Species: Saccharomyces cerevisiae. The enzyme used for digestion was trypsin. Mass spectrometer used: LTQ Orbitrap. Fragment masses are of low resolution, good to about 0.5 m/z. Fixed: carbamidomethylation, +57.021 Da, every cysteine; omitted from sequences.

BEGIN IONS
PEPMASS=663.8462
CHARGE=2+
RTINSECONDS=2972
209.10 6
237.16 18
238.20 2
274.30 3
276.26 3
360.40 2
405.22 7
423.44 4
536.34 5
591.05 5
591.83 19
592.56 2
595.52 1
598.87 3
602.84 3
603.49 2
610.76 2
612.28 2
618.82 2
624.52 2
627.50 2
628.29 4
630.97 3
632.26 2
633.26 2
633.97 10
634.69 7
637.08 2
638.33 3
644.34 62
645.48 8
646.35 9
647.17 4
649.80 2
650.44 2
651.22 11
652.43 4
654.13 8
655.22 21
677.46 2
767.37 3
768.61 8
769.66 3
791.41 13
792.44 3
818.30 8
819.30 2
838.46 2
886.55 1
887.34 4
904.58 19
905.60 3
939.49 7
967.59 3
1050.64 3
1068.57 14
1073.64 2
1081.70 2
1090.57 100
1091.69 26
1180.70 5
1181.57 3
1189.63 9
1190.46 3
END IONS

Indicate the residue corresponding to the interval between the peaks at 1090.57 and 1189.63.
Taking the difference yields 99.06, in agreement with valine (V), residue mass 99.07.

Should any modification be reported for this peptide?
No, none.

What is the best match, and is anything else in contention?
HVWINSTENVK
How sure: very strong, 99%
Alternatives: none

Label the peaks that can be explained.
209.10 is a2, 237.16 is b2, 405.22 is b3-H2O, 536.34 is b4, 632.26 is b5-H2O, 650.44 is b5, 677.46 is y6, 791.41 is y7, 792.44 is y7 isotope, 838.46 is b7, 904.58 is y8, 905.60 is y8 isotope, 939.49 is a8, 967.59 is b8, 1073.64 is y9-NH3, 1090.57 is y9, 1091.69 is y9 isotope, 1180.70 is b10, 1181.57 is b10 isotope, 1189.63 is y10, 1190.46 is y10 isotope